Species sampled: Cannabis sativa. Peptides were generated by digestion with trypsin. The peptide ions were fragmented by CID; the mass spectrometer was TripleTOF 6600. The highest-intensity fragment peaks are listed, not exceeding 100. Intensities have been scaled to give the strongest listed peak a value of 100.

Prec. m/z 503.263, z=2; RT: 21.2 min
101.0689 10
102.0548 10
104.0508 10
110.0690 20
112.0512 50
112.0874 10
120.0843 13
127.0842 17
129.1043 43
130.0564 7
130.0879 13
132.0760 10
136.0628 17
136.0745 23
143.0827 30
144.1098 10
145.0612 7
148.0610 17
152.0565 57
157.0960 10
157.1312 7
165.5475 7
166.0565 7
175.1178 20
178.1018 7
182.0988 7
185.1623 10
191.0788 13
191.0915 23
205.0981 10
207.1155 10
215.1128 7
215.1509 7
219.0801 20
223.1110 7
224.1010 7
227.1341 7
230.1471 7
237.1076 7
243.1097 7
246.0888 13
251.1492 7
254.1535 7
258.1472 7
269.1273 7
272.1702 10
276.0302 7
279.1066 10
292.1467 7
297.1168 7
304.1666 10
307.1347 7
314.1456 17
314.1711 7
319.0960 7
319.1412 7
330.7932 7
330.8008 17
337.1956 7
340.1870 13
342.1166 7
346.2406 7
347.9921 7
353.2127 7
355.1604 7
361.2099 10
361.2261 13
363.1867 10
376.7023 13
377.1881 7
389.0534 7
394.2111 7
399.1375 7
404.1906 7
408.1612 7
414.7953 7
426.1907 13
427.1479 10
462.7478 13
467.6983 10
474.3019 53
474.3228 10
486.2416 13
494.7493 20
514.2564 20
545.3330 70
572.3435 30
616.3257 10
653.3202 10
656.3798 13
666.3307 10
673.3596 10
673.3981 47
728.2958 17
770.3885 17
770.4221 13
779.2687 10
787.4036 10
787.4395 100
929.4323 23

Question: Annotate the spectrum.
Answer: 175.12 is y1, 361.23 is y3, 474.30 is y4, 545.33 is y5, 673.40 is y6, 787.44 is y7, 219.08 is b2, 656.38 is y6-NH3, 770.42 is y7-NH3, 494.75 is parent-NH3^2, 314.15 is internal NQA, 104.05 is M immonium, 112.09 is R-NH3 immonium

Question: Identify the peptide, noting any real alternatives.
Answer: SMNQALSVR (99%)

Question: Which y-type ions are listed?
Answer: y1, y3, y4, y5, y6 and y7.

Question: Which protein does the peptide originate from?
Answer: Monocopper oxidase-like protein SKS1 (A0A803NVS3), residues 339 to 347 (not unique: other genes encoding it, 3).

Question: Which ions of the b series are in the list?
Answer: b2.